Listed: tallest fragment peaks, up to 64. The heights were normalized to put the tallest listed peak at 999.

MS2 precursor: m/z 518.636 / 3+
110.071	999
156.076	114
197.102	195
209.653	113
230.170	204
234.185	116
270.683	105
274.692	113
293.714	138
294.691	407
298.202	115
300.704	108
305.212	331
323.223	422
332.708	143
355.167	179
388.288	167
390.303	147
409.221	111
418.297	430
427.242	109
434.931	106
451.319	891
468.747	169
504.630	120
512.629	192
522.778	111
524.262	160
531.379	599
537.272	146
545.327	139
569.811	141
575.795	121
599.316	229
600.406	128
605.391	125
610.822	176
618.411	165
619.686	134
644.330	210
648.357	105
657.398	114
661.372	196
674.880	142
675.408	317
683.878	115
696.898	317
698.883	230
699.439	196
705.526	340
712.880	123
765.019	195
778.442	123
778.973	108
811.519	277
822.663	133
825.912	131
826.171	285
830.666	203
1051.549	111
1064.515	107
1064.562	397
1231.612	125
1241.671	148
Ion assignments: y1 451.32, y2++ 294.69, y3 675.41, y5++ 468.75, b1 418.30, b2 531.38, b3 618.41, b4 778.44, y3-H2O 657.40, b3-H2O 600.41, a1 390.30, precursor-H2O+++ 512.63, Imm-H 110.07, intact tag 305.21
Match: [+304.2071]-LLSC[+57.0215]TSHK[+304.2071], near certain
Molecular formula: C55[13C]14H118N14[15N]4O19S; Calculated monoisotopic mass: 1552.8892 Da; Bonds covered: 7 of 7; From protein: Aldo-keto reductase family 1 member B1 (AKR1B1, P15121); Measured neutral mass: 1552.886 Da; Peptide ends: one end was not made by the enzyme; Order not shown by the fragments: none

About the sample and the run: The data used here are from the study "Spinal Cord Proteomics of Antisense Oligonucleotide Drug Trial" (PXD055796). The sample originates from Homo sapiens. Experimental condition: run type: fraction series; material: spinal cord tissue; extract: high-pH reversed-phase peptide fraction; fraction: 24. Peptides were produced with trypsin as the protease. Spectra were recorded on Orbitrap Astral using HCD fragmentation.